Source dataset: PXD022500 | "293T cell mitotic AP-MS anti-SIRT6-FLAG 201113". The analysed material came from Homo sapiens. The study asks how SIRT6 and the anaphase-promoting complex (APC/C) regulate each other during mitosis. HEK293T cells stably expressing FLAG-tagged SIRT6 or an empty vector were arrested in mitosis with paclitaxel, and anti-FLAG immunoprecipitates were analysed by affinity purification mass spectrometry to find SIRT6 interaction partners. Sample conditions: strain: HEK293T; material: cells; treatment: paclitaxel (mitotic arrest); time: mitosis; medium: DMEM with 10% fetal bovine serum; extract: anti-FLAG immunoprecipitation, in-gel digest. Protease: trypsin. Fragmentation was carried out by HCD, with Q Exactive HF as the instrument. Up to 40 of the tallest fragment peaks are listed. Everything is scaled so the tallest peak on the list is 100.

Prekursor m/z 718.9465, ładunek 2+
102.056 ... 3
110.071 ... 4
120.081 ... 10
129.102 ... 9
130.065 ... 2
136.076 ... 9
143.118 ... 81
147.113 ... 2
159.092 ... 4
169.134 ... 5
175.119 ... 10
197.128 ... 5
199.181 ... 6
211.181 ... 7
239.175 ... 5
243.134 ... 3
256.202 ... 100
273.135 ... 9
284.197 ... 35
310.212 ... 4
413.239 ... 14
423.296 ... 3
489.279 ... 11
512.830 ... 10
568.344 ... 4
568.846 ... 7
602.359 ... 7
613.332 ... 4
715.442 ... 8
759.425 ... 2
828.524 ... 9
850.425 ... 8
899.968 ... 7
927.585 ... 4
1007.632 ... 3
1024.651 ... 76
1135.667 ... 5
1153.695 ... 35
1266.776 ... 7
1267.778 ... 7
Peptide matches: {"(+57.02)-LLEPVLLLGKER": "75%", "anything else": "25%"}
Labelled peaks: y1 +R = 175.12; y4 +GKE = 489.28; y5 +L = 602.36; y6 +L = 715.44; y7 +L = 828.52; y9 +PV = 1024.65; y9^2+ = 512.83; y10 +E = 1153.70; y11 +L = 1266.78; b2 +(+57.02)-LL = 284.20; b3 +E = 413.24; y9-NH3 = 1007.63; y10-H2O^2+ = 568.34; a1 = 143.12; a2 = 256.20; PV-CO internal = 169.13; PV internal = 197.13; LE internal = 243.13; PVL internal = 310.21; PVLL internal = 423.30; Imm-E = 102.06; y11 13C = 1267.78